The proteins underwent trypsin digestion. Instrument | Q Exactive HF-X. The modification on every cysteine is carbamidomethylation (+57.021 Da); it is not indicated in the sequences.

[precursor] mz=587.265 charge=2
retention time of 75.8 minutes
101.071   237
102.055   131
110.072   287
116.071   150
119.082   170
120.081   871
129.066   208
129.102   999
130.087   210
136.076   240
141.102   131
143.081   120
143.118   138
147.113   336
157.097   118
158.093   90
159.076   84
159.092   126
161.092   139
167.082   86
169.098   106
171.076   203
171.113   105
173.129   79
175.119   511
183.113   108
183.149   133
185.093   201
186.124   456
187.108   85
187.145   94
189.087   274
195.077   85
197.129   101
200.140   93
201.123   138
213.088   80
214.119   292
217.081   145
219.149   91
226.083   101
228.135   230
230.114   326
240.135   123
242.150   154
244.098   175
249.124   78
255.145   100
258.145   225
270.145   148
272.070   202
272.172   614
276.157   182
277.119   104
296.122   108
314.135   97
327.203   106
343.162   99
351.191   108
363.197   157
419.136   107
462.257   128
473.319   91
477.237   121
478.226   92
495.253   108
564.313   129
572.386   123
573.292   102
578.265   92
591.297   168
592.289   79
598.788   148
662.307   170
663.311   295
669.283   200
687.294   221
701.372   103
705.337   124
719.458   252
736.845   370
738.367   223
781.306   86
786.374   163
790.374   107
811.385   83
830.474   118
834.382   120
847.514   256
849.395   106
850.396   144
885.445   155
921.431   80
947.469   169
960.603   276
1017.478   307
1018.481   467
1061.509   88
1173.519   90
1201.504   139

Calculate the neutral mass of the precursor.
The neutral mass is 1172.515 Da, from (m/z − 1.00728) × 2.

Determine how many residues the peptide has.
9 residues long.

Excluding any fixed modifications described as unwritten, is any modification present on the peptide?
No modification to report.

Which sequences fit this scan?
QCFFESVEK
Estimated confidence: 0.99

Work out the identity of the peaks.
{"y1-H2O": 129.102, "immonium F": 120.081, "y1": 147.113, "a1": 101.071, "y2-H2O": 258.145, "y6": 738.367, "y1-NH3": 130.087, "b2-NH3": 272.070, "y2": 276.157, "y5": 591.297, "y7": 885.445, "immonium E": 102.055, "y4": 462.257, "b3-NH3": 419.136, "y5-H2O": 573.292, "precursor-H2O++": 578.265, "precursor": 1173.519, "b6-H2O": 781.306}